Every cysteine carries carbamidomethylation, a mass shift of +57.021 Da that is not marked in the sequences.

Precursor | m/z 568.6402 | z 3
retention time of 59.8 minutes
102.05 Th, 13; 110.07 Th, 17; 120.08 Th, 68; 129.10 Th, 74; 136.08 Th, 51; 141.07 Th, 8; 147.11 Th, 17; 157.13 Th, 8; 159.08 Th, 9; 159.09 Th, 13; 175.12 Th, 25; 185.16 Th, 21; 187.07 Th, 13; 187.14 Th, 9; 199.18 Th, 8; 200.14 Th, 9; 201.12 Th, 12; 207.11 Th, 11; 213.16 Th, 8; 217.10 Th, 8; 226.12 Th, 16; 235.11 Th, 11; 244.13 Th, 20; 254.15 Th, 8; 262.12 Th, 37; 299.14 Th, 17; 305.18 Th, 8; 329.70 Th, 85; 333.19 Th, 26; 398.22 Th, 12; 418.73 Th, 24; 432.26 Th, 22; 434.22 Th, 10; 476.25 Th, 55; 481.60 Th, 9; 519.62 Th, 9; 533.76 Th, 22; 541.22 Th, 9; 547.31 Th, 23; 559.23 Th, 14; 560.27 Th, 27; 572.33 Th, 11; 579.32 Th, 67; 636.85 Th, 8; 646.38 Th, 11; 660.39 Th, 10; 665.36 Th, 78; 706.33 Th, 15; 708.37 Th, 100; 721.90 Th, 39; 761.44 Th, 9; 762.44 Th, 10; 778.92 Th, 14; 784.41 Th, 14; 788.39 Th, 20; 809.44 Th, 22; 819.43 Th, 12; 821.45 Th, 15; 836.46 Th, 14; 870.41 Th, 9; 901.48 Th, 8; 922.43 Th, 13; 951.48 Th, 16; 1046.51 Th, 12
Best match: FNIGEKLEDVRVER, probability 99%
Modifications: none; Error: -0.9 ppm; Intensity explained: 29%; Bonds covered: 7 of 13; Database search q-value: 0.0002; Neutral mass: 1702.899 Da
Fragment ions:
102.05 Th, 13 <E immonium>; 110.07 Th, 17 <?>; 120.08 Th, 68 <F immonium>; 129.10 Th, 74 <?>; 136.08 Th, 51 <?>; 141.07 Th, 8 <?>; 147.11 Th, 17 <?>; 157.13 Th, 8 <?>; 159.08 Th, 9 <?>; 159.09 Th, 13 <?>; 175.12 Th, 25 <y(1)>; 185.16 Th, 21 <?>; 187.07 Th, 13 <?>; 187.14 Th, 9 <?>; 199.18 Th, 8 <?>; 200.14 Th, 9 <?>; 201.12 Th, 12 <?>; 207.11 Th, 11 <?>; 213.16 Th, 8 <?>; 217.10 Th, 8 <?>; 226.12 Th, 16 <?>; 235.11 Th, 11 <?>; 244.13 Th, 20 <?>; 254.15 Th, 8 <?>; 262.12 Th, 37 <b(2)>; 299.14 Th, 17 <?>; 305.18 Th, 8 <?>; 329.70 Th, 85 <y(5)++>; 333.19 Th, 26 <?>; 398.22 Th, 12 <?>; 418.73 Th, 24 <?>; 432.26 Th, 22 <?>; 434.22 Th, 10 <?>; 476.25 Th, 55 <?>; 481.60 Th, 9 <y(12)+++>; 519.62 Th, 9 <y(13)+++>; 533.76 Th, 22 <?>; 541.22 Th, 9 <?>; 547.31 Th, 23 <?>; 559.23 Th, 14 <?>; 560.27 Th, 27 <?>; 572.33 Th, 11 <y(9)++>; 579.32 Th, 67 <?>; 636.85 Th, 8 <y(10)++>; 646.38 Th, 11 <?>; 660.39 Th, 10 <?>; 665.36 Th, 78 <y(11)++>; 706.33 Th, 15 <?>; 708.37 Th, 100 <?>; 721.90 Th, 39 <y(12)++>; 761.44 Th, 9 <?>; 762.44 Th, 10 <?>; 778.92 Th, 14 <y(13)++>; 784.41 Th, 14 <?>; 788.39 Th, 20 <?>; 809.44 Th, 22 <?>; 819.43 Th, 12 <?>; 821.45 Th, 15 <?>; 836.46 Th, 14 <?>; 870.41 Th, 9 <?>; 901.48 Th, 8 <?>; 922.43 Th, 13 <?>; 951.48 Th, 16 <?>; 1046.51 Th, 12 <b(9)>
Probably co-isolated: LFHPSTGEATLIEGTK (3+), giving 147.11 is y(1); 398.22 is b(3); 434.22 is y(4); 547.31 is y(5); 660.39 is y(6); 761.44 is y(7)

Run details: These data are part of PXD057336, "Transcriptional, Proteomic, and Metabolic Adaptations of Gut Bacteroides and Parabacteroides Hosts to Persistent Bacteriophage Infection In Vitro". Proteins were subjected to digestion with trypsin. MS/MS on Orbitrap Exploris 480, fragmentation by HCD.